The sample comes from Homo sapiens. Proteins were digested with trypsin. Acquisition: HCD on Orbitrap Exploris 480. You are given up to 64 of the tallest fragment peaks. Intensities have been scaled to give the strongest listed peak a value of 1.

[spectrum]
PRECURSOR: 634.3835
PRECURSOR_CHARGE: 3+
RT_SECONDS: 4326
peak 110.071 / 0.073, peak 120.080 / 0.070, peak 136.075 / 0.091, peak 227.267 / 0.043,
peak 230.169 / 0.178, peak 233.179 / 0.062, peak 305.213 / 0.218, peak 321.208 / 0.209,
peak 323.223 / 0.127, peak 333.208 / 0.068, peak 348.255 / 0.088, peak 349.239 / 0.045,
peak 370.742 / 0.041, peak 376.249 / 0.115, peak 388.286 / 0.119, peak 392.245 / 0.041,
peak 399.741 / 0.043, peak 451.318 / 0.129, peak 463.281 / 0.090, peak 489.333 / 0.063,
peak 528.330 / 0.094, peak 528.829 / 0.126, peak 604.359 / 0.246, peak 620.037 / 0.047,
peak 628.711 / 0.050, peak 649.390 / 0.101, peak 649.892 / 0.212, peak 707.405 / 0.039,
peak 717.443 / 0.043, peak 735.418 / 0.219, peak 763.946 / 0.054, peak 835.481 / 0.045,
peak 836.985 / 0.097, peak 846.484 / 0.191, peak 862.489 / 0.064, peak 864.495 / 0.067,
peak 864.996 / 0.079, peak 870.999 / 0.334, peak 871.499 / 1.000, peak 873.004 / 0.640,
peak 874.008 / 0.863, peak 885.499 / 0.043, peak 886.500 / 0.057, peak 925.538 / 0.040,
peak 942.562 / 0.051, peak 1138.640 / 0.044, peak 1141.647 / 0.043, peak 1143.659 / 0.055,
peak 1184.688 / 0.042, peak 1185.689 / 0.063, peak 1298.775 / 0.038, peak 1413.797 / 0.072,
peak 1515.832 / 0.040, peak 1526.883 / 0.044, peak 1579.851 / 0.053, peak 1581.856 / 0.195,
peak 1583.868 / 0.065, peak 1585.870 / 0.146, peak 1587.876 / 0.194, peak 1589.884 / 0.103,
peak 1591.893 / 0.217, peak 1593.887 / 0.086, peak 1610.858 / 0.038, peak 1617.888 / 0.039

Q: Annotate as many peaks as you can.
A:
| m/z | ion |
|---|---|
| 451.318 | y1 +K(tmtpro) |
| 942.562 | y5 |
| 528.330 | y6^2 +I |
| 1184.688 | y7 +E |
| 649.390 | y8^2 +I |
| 376.249 | b1 +(tmtpro)-A |
| 489.333 | b2 +L |
| 604.359 | b3 +D |
| 717.443 | b4 +I |
| 846.484 | b5 +E |
| 925.538 | y5-NH3 |
| 348.255 | a1 |
| 136.075 | immonium Y |
| 305.213 | intact tag |

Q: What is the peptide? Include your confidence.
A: {"(tmtpro)-ALDIEIATYRK(tmtpro)": "99%"}